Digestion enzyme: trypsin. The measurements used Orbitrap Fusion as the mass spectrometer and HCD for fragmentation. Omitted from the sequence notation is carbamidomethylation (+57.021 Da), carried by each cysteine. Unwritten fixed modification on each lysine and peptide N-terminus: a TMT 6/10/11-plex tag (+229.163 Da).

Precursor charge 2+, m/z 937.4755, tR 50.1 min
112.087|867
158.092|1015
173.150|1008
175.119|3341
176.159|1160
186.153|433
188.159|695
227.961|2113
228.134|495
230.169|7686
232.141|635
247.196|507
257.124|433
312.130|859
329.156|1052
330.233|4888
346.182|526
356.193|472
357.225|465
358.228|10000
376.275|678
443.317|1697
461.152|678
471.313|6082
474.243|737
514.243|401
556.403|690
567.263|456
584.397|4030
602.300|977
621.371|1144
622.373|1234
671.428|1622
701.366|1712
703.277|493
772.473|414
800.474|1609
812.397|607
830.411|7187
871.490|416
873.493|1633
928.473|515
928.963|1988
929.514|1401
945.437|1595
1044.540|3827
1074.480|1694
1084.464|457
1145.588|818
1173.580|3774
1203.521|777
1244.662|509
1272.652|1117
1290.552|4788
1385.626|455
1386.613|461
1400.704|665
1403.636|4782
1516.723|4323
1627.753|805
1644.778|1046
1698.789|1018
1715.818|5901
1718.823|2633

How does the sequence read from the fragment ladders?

The precursor ion (m/z 937.4755, charge 2+) has a neutral mass of 1872.936 Da.

y ladder, read from the C-terminal end, beginning with water plus a proton (19.018):
y1 175.119: +156.101 = R
y2 232.141: +57.022 = G
y3 346.182: +114.041 = N
y4 474.243: +128.061 = Q
y5 602.300: +128.057 = Q
y6 701.366: +99.066 = V
y7 830.411: +129.045 = E
y8 945.437: +115.026 = D
y9 1074.480: +129.043 = E
y10 1203.521: +129.041 = E
y11 1290.552: +87.031 = S
y12 1403.636: +113.084 = L/I
y13 1516.723: +113.087 = L/I
The gap from the last y ion to the whole peptide (MH+) is 357.22, which corresponds to Q with the terminal +229.16

Beginning at a proton (1.007), read the b ions from the N-terminus:
b1 358.228: +357.221 = Q with the terminal +229.16
b2 471.313: +113.085 = L/I
b3 584.397: +113.084 = L/I
b4 671.428: +87.031 = S
b5 800.474: +129.046 = E
b6 929.514: +129.040 = E
b7 1044.540: +115.026 = D
b8 1173.580: +129.040 = E
b9 1272.652: +99.072 = V
b10 1400.704: +128.052 = Q

Peptide match QILSEEDEVQQNGR; calc. mass 1872.938 Da. The mass differences alone cannot distinguish L from I.

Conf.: near certain, 99%
Peak identities: imm R-NH3 = 112.087, y(1)-NH3 = 158.092, y(1) = 175.119, int(VQ) = 228.134, whole tag = 230.169, y(2) = 232.141, int(QQ) = 257.124, y(3)-NH3 = 329.156, a(1) = 330.233, y(3) = 346.182, int(VQQ) = 356.193, b(1) = 358.228, a(2) = 443.317, int(SEED) = 461.152, b(2) = 471.313, y(4) = 474.243, a(3) = 556.403, b(3) = 584.397, y(5) = 602.300, b(4) = 671.428, y(6) = 701.366, a(5) = 772.473, b(5) = 800.474, y(7)-H2O = 812.397, y(7) = 830.411, parent-H2O^2 = 928.473, parent-NH3^2 = 928.963, b(6) = 929.514, y(8) = 945.437, b(7) = 1044.540, y(9) = 1074.480, a(8) = 1145.588, b(8) = 1173.580, y(10) = 1203.521, a(9) = 1244.662, b(9) = 1272.652, y(11) = 1290.552, y(12)-H2O = 1385.626, y(12)-NH3 = 1386.613, b(10) = 1400.704, y(12) = 1403.636, y(13) = 1516.723